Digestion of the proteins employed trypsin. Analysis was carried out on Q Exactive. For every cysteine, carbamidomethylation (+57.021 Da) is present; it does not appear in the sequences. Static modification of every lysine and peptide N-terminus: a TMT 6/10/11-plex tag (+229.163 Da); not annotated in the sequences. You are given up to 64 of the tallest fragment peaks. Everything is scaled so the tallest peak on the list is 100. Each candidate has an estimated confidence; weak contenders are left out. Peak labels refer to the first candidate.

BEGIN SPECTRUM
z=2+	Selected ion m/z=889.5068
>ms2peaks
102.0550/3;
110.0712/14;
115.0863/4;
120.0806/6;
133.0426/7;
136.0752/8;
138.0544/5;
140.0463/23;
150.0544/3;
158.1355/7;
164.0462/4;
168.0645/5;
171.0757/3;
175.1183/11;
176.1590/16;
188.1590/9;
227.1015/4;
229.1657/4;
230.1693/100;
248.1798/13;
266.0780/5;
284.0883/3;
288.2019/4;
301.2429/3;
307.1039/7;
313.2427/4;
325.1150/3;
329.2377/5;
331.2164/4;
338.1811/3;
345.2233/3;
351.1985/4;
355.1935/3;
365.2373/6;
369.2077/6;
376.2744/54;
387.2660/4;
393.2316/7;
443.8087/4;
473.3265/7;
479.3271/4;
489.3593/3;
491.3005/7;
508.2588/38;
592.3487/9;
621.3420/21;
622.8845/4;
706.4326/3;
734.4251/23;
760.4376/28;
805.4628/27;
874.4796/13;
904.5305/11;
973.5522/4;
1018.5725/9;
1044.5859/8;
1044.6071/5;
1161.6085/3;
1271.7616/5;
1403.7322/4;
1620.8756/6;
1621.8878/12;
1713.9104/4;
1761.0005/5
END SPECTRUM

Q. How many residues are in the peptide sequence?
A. Length: 12 residues.

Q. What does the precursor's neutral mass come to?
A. Taking the proton mass 1.00728 off the m/z and then multiplying by 2 gives 1776.999 Da.

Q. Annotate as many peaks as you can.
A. 230.17 [tag ion], 376.27 [y1], 508.26 [b2], 760.44 [y5], 805.46 [b5], 734.43 [b4], 621.34 [b3], 874.48 [y6], 904.53 [b6], 592.35 [y3], 1018.57 [b7], 136.08 [imm Y], 1044.59 [y8], 393.23 [b1], 491.30 [y2], 365.24 [a1], 973.55 [y7], 706.43 [a4]

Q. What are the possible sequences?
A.
* YDLLAVNPATDK (99%)